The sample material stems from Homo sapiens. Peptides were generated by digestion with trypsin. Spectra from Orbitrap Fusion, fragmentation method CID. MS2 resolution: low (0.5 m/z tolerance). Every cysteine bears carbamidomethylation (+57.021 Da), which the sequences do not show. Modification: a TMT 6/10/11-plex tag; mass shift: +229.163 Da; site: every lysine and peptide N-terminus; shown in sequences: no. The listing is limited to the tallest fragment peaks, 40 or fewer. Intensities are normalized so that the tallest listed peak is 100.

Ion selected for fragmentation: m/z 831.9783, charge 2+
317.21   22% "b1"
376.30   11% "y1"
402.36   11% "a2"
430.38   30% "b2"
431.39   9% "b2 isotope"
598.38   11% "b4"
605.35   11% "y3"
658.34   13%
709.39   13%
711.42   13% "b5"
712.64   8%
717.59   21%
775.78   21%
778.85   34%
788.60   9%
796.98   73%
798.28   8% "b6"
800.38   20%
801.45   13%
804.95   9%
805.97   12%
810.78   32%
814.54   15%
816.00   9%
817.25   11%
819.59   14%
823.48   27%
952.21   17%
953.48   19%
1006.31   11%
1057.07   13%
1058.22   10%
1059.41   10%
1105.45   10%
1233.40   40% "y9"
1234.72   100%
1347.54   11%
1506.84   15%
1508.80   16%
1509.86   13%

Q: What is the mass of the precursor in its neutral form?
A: By the relation M = (m/z − 1.00728) × 2, M is 1661.942 Da.

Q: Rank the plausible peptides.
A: SIPALSMETQK
Probability correct: 0.99
Competing matches: none

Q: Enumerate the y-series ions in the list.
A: y1, y3 and y9.

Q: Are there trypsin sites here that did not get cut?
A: Count: 0.

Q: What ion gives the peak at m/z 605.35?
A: The peak at m/z 605.35 belongs to y3, i.e. the last 3 residues (TQK), charge 1+.

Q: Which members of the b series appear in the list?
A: b1, b2, b4, b5 and b6.